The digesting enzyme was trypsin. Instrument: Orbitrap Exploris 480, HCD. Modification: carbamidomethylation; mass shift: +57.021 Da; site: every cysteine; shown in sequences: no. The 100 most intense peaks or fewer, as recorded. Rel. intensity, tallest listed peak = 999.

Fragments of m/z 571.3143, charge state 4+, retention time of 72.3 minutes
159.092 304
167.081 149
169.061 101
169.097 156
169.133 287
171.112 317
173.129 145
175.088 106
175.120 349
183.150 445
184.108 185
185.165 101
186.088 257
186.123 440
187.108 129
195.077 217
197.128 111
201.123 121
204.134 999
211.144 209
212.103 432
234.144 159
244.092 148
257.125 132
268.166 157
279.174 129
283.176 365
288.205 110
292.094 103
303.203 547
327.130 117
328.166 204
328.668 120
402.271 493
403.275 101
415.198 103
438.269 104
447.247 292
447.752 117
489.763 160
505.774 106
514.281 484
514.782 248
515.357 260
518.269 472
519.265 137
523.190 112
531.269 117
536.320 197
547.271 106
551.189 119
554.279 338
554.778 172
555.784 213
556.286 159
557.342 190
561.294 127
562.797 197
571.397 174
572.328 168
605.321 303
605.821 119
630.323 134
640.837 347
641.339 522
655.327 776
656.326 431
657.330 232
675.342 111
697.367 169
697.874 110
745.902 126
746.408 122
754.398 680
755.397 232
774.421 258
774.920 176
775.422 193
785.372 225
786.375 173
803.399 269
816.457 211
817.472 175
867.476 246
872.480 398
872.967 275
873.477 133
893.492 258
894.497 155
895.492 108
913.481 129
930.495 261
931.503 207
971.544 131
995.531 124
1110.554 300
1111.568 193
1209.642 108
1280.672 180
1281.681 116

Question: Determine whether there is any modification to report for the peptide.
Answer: Yes, it is modified: deamidation on N14.

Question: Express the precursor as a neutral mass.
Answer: 2281.228 Da, obtained as 4 × (m/z − 1.00728).

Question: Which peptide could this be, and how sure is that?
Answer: AANPGKPVGPIAVN[+0.9840]QIVHASNAR
Posterior probability: 0.95
Alternatives: -

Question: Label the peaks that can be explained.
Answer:
m/z 175.120: y1
m/z 257.125: b3
m/z 268.166: int. GPI
m/z 283.176: int. PGK
m/z 328.166: y6 2+
m/z 328.668: y6 2+ iso1
m/z 489.763: y9-NH3 2+
m/z 518.269: y5
m/z 536.320: int. PGKPVG
m/z 547.271: y10-NH3 2+
m/z 555.784: y10 2+
m/z 556.286: y10 2+ iso1
m/z 605.321: y11 2+
m/z 605.821: y11 2+ iso1
m/z 640.837: y12 2+
m/z 641.339: y12 2+ iso1
m/z 655.327: y6
m/z 656.326: y6 iso1
m/z 657.330: y6 iso2
m/z 745.902: y14 2+
m/z 746.408: y14 2+ iso1
m/z 754.398: y7
m/z 755.397: y7 iso1
m/z 774.421: y15 2+
m/z 774.920: y15 2+ iso1
m/z 775.422: y15 2+ iso2
m/z 867.476: y8
m/z 872.480: y17 2+
m/z 995.531: y9
m/z 1110.554: y10
m/z 1209.642: y11
m/z 1280.672: y12
m/z 1281.681: y12 iso1

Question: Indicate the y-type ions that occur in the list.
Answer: y1, y5, y6, y7, y8, y9, y10, y11, y12, y14, y15 and y17.

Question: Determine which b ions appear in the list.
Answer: b3.

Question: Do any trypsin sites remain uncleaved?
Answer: No site was missed.

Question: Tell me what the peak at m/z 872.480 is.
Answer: What appears at m/z 872.480 is y17 2+, namely the last 17 residues (PVGPIAVNQIVHASNAR), charge 2+.